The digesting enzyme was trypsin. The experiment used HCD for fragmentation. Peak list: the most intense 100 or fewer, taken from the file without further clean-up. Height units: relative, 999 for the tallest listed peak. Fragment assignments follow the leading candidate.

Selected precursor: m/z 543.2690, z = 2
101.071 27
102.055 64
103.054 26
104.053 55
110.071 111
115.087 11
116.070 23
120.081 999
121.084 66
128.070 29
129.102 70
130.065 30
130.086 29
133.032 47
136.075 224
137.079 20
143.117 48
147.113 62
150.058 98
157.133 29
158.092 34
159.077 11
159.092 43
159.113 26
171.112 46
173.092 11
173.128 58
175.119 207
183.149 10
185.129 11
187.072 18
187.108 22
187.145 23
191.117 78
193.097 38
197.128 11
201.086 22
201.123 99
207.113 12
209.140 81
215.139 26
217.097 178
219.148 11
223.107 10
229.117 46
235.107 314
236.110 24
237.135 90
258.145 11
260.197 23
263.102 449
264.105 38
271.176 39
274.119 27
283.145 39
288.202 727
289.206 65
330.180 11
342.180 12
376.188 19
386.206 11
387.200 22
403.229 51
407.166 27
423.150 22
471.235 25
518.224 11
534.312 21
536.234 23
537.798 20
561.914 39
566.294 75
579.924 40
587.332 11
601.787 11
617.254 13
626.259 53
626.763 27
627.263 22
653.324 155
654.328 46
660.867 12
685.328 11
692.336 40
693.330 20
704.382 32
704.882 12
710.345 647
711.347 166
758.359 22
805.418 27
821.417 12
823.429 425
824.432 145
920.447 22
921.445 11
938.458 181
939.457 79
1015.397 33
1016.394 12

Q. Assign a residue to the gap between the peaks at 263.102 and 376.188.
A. Between the peaks lies a gap of 113.086, matching leucine or isoleucine (L/I), for which the residue mass is 113.084.

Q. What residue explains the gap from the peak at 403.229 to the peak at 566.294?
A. The peaks are 163.065 apart, matching tyrosine (Y) with residue mass 163.063.

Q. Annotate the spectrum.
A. 175.119 y1 +R, 288.202 y2 +I, 403.229 y3 +D, 566.294 y4 +Y, 653.324 y5 +S, 710.345 y6 +G, 823.429 y7 +L, 938.458 y8 +D, 263.102 b2 +FD, 376.188 b3 +L, 158.092 y1-NH3, 271.176 y2-NH3, 386.206 y3-NH3, 692.336 y6-H2O, 805.418 y7-H2O, 920.447 y8-H2O, 235.107 a2, 143.117 internal-LG-CO, 171.112 internal-LG, 201.123 internal-DL-CO, 229.117 internal-DL, 258.145 internal-LGS, 423.150 internal-GSYD, 120.081 F immonium, 136.075 Y immonium, 121.084 F immonium M+1, 137.079 Y immonium M+1, 236.110 a2 M+1, 264.105 b2 M+1, 289.206 y2 M+1, 654.328 y5 M+1, 711.347 y6 M+1, 824.432 y7 M+1, 921.445 y8-H2O M+1, 939.457 y8 M+1

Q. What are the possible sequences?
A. FDLGSYDIR
Est. probability: 99%